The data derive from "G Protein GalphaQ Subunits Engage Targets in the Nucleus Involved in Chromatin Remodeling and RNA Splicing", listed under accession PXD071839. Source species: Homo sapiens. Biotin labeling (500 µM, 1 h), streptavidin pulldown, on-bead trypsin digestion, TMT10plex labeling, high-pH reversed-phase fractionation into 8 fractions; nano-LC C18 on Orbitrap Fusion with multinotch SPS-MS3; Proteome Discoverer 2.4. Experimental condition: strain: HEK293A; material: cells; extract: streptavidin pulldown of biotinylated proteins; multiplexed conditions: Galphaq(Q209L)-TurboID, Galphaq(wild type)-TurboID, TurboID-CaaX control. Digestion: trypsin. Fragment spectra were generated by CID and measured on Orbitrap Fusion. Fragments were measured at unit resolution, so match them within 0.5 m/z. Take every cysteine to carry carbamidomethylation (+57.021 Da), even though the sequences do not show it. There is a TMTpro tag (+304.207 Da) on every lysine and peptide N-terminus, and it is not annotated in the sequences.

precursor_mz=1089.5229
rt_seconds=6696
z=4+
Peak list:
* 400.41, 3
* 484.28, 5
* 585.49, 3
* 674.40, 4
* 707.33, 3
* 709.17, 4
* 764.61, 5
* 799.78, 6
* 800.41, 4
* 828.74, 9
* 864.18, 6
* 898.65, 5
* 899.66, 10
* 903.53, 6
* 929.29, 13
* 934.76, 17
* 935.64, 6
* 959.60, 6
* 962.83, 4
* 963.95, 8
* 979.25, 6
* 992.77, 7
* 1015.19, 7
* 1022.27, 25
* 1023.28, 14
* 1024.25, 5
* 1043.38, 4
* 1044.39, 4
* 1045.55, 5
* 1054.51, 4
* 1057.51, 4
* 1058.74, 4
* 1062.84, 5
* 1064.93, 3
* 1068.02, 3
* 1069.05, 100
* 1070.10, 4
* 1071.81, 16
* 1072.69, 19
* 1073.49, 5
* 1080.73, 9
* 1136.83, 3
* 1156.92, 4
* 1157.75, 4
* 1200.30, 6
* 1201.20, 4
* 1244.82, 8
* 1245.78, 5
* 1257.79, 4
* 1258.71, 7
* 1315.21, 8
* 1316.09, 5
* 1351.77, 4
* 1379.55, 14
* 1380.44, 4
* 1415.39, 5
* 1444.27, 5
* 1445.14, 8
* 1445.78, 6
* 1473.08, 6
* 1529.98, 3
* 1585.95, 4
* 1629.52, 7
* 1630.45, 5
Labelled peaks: 934.76 = y13²⁺, 1200.30 = y17²⁺, 1257.79 = y18²⁺ +D, 1315.21 = y19²⁺ +D, 1379.55 = y21²⁺ +GA, 400.41 = b6²⁺, 898.65 = b7 +V, 585.49 = b10²⁺ +SIA, 979.25 = b18²⁺, 1071.81 = b19²⁺ +W, 1244.82 = b22²⁺ +ETD, 828.74 = b15²⁺ or y11²⁺
Proposed sequence: ASAGHAVSIAQDDAGADDWETDPDFVN[+0.9840]DVSEKEQR
Confidence in the match: 60%
Not ruled out: ASAGHAVSIAQDDAGADDWETDPDFVNDVSEKEQ[+0.9840]R (15%)
The fragments leave the site open.